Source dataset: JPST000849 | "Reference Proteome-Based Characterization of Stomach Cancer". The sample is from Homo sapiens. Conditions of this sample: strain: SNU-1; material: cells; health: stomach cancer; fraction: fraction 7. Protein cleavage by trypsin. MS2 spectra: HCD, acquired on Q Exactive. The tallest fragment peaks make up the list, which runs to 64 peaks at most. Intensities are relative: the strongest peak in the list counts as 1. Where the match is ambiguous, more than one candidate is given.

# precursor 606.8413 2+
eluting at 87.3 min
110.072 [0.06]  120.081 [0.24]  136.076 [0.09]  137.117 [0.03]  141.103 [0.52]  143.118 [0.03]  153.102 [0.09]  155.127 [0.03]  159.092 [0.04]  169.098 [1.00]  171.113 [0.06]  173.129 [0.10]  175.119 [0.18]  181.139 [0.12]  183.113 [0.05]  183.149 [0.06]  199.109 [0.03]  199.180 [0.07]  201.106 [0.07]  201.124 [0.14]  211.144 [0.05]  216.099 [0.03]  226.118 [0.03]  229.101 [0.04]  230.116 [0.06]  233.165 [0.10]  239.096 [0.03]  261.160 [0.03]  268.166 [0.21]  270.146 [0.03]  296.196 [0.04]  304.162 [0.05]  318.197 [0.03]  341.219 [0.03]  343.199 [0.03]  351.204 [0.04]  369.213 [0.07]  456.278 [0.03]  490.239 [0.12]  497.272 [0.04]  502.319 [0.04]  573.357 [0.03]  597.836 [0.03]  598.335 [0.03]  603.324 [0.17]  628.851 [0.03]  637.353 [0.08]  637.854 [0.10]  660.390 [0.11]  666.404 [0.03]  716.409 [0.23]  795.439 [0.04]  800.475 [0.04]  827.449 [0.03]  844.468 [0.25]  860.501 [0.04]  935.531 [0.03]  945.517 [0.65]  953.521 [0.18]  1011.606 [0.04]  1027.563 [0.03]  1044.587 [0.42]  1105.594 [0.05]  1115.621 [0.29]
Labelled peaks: y1 175.119, y2 304.162, y3 490.239, y4 603.324, y5 716.409, y6 844.468, y7 945.517, y8 1044.587, y9 1115.621, b2 169.098, b3 268.166, b4 369.213, b5 497.272, y6-17 827.449, y8-17 1027.563, b4-18 351.204, a2 141.103, a4 341.219, parent-18(2+) 597.836, internal-AV-28 143.118, internal-AV 171.113, internal-VT-28 173.129, internal-VT-18 183.113, internal-VT 201.124, internal-TQ 230.116, internal-TQL 343.199, imm. W 159.092, parent-18(2+) isotope 598.335
Assignment: PAVTQLLWER
Match probability: 99%
Also possible: none
Formula: C56H89N15O15 | Intensity explained: 69% | Backbone bonds with an ion: 9 of 9 | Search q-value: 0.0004 | Protein: Condensin complex subunit 1 (NCAPD2, Q15021) | Observed mass: 1211.668 Da | Residues the ladder does not order: none